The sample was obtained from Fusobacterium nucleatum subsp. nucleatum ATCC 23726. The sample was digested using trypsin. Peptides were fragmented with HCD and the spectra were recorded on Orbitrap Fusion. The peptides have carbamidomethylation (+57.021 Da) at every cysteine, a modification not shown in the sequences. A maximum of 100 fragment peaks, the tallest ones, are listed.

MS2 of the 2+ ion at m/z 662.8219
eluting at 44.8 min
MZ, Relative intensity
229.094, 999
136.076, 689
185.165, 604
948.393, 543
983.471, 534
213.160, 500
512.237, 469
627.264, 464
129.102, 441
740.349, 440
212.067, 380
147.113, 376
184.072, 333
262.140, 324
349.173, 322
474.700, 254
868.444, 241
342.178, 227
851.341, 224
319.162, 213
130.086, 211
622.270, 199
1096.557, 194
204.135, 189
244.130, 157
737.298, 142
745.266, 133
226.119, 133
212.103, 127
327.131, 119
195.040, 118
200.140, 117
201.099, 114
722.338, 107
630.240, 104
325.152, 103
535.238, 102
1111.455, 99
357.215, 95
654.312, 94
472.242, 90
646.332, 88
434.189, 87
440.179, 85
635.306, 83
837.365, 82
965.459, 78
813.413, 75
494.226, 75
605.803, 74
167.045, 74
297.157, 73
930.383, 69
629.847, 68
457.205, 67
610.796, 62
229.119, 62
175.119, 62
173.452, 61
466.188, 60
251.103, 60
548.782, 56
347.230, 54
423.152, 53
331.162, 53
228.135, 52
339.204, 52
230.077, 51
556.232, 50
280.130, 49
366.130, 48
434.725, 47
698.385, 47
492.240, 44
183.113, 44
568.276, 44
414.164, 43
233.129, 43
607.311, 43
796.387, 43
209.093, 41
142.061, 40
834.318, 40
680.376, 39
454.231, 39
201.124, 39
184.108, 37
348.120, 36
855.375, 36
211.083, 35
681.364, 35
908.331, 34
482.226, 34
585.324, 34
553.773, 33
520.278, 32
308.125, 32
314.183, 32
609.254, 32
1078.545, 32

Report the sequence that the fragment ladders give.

The precursor m/z of 662.8219 at charge 2+ translates to a neutral mass of 1323.629 Da.

y series, read from the C-terminus, beginning at water plus a proton (19.018):
y1 147.113: +128.095 = K
y2 262.140: +115.027 = D
y3 349.173: +87.033 = S
y4 512.237: +163.064 = Y
y5 627.264: +115.027 = D
y6 740.349: +113.085 = L/I
y7 868.444: +128.095 = K
y8 983.471: +115.027 = D
y9 1096.557: +113.086 = L/I
Last y ion to MH+: 228.08 = a gap, perhaps M + P, or N + N

b ions: N-terminus first, starting mass one proton (1.007):
b2 229.094: +228.087 = a gap, perhaps M + P, or N + N
b3 342.178: +113.084 = L/I
b4 457.205: +115.027 = D
b6 698.385: +241.180 = a gap, perhaps K + L/I
b7 813.413: +115.028 = D

So far the sequence reads [228.087 Da]LDKLDYSDK, with masses in place of the unread parts. I and L are not distinguished.

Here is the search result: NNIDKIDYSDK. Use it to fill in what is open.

228.087 Da is NN, whose residues add up to 228.086.
Calculated mass 1323.631 Da; observed 1323.629 Da.

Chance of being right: 0.99
Fragment ions: 129.102 is y1-H2O, 130.086 is y1-NH3, 136.076 is Imm-Y, 147.113 is y1, 200.140 is int. NI-CO, 201.099 is a2, 201.124 is int. ID-CO, 211.083 is b2-H2O, 212.067 is b2-NH3, 228.135 is int. NI, 229.094 is b2, 229.119 is int. ID, 244.130 is y2-H2O, 251.103 is int. YS, 262.140 is y2, 314.183 is a3, 325.152 is b3-NH3, 331.162 is y3-H2O, 342.178 is b3, 348.120 is int. DYS-H2O, 349.173 is y3, 357.215 is int. IDK, 366.130 is int. DYS, 434.725 is y7++, 440.179 is b4-NH3, 457.205 is b4, 472.242 is int. DKID, 492.240 is y8++, 494.226 is y4-H2O, 512.237 is y4, 520.278 is int. KIDY, 548.782 is y9++, 568.276 is b5-NH3, 605.803 is y10++, 609.254 is y5-H2O, 627.264 is y5, 654.312 is precursor-NH3++, 680.376 is b6-H2O, 681.364 is b6-NH3, 698.385 is b6, 722.338 is y6-H2O, 740.349 is y6, 796.387 is b7-NH3, 813.413 is b7, 868.444 is y7, 965.459 is y8-H2O, 983.471 is y8, 1078.545 is y9-H2O, 1096.557 is y9
Probable second peptide in the scan: VLYPNDSTDDGK (2+), giving 204.135 is y2, 213.160 is b2, 319.162 is y3, 434.189 is y4, 535.238 is y5, 622.270 is y6, 737.298 is y7, 851.341 is y8, 948.393 is y9, 1111.455 is y10